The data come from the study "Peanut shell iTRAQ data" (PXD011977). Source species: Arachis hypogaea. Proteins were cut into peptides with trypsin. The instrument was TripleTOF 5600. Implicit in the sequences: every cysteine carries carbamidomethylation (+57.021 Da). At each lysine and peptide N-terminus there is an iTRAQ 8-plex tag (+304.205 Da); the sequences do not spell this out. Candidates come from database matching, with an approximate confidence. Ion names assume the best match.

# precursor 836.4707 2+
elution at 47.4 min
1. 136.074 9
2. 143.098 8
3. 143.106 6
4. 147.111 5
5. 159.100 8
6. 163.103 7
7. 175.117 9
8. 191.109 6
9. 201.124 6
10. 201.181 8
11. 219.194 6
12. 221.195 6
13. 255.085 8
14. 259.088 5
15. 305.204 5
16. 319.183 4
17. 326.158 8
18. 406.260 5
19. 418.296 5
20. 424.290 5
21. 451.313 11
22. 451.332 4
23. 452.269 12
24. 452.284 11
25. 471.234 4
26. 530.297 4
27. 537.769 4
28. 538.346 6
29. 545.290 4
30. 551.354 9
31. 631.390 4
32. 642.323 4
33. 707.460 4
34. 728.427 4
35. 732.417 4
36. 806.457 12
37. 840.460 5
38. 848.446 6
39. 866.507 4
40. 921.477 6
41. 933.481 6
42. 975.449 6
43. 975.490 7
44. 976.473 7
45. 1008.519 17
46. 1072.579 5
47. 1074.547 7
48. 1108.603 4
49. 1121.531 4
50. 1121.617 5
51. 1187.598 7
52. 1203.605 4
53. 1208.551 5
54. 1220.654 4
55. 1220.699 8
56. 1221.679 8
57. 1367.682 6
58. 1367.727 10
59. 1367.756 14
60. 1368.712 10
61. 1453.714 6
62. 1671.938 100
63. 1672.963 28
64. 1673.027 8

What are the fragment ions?
175.117 y1+ +R
530.297 y4+ +QNL
806.457 y6+ +LY
921.477 y7+ +D
1008.519 y8+ +S
1121.617 y9+ +L
1220.654 y10+ +V
452.284 b1+ +F
551.354 b2+ +V
866.507 b5+ +LSD
1367.727 b9-NH3+
424.290 a1+
1671.938 prec+
136.074 Imm-Y

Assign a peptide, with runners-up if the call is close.
FVLSDLYQNLR
Estimated probability: 0.99
Other candidates: -

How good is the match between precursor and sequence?
Computed m/z 836.4722, giving -1.8 ppm error.